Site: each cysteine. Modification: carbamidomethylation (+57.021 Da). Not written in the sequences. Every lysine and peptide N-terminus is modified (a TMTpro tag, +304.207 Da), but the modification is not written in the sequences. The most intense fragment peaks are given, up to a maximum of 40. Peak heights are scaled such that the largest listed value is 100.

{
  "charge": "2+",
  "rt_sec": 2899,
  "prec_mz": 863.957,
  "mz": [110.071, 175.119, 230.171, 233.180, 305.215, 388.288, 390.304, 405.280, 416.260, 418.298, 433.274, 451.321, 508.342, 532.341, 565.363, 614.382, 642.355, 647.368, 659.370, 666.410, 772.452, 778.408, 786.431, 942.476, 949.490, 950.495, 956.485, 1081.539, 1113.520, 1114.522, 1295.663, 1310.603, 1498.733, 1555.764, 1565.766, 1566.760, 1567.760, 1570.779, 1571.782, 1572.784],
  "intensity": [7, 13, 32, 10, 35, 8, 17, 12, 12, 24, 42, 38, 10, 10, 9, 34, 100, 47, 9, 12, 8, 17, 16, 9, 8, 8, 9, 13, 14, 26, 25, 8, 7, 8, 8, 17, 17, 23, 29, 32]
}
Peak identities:
mz,ion
305.215,whole tag
390.304,a1+
418.298,b1+
451.321,y1+
532.341,b2+
614.382,y2+
647.368,b3+
778.408,b4+
786.431,y4+
949.490,y5+
950.495,y5+ 13C
1113.520,b7+
Candidate: LNDMYGDYK (0.90)
Mods: only the fixed ones | Formula: C65[13C]14H121N13[15N]4O23S | Theoretical neutral mass: 1725.8893 Da | Intensity explained: 34% | Bonds covered: 7 of 8 | Source protein: Monocarboxylate transporter 1 (SLC16A1, P53985) | Residues: 412-420 | Organism: Homo sapiens | Observed mass: 1725.899 Da | Order taken from the database: G6-D7

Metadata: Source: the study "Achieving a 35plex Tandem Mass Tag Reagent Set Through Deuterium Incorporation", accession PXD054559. The sample was sourced from Homo sapiens. Sample details: material: cells. Peptides were generated by digestion with trypsin. Fragmentation = HCD.